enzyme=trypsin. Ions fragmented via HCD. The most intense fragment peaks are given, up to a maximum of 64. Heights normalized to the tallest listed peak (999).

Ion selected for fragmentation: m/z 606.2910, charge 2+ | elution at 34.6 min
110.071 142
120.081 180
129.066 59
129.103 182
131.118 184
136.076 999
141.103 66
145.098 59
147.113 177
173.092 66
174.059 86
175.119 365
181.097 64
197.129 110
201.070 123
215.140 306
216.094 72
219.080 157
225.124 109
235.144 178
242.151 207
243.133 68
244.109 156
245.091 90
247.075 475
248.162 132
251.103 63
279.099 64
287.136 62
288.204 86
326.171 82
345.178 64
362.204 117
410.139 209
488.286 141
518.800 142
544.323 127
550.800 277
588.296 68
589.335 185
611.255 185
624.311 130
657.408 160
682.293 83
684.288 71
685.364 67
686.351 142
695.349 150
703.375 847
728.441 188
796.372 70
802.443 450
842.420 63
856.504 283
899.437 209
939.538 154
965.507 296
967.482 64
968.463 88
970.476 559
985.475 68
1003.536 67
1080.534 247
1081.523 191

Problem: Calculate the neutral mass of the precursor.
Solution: 1210.567 Da [(m/z − 1.00728) × 2].

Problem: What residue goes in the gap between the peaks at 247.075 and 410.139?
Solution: The residue matching the gap of 163.064 is tyrosine (Y), residue mass 163.063.

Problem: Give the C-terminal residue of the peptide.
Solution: Arginine (R).

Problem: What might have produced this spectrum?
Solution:
1. MDYVNTALER | 98%

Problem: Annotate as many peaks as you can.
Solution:
136.08,imm. Y
703.38,y(6)
247.08,b(2)
802.44,y(7)
175.12,y(1)
215.14,int LE-CO
965.51,y(8)
1080.53,y(9)
410.14,b(3)
589.34,y(5)
219.08,a(2)
686.35,y(6)-NH3
488.29,y(4)
225.12,int LE-H2O
243.13,int LE
685.36,y(6)-H2O
173.09,int TA
279.10,int DY
251.10,int DY-CO
287.14,y(2)-NH3
145.10,int TA-CO

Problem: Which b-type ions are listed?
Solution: b2 and b3.

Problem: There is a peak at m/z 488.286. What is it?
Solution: The ion at m/z 488.286 is y(4), corresponding to the last 4 residues (ALER), charge 1+.